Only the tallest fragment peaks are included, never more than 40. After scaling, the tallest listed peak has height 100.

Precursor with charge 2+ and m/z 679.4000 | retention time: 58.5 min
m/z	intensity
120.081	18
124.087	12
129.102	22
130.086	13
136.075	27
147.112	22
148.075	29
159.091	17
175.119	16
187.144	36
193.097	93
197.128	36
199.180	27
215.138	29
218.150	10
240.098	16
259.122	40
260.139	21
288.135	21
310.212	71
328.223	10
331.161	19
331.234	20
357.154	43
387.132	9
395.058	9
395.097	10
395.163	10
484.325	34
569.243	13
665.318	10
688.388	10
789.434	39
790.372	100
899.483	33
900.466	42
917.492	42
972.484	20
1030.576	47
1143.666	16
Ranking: {"LTLIQTEEVLAK": "secure, 99%"}
Chemical formula: C61H108N14O20
Calculated mass: 1356.7864 Da
Intensity explained: 45%
Bond coverage: 8 of 11
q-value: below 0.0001
Precursor neutral mass: 1356.785 Da
Order taken from the database: L1-T2, E7-V9
Explained peaks: y(1)-18 = 129.10, y(1)-17 = 130.09, y(1) = 147.11, a(2) = 187.14, b(2)-18 = 197.13, b(2) = 215.14, y(2) = 218.15, b(3)-18 = 310.21, b(3) = 328.22, y(3) = 331.23, y(6) = 688.39, y(7) = 789.43, y(8)-18 = 899.48, y(8)-17 = 900.47, y(8) = 917.49, y(9) = 1030.58, y(10) = 1143.67

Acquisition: The biological material was derived from Schistosoma mansoni. The sample: material: esophageal fragment of adult worm; time: adult, 45 days after mouse infection. Proteins were cut into peptides with trypsin. What were the spectra measured on? Q Exactive HF.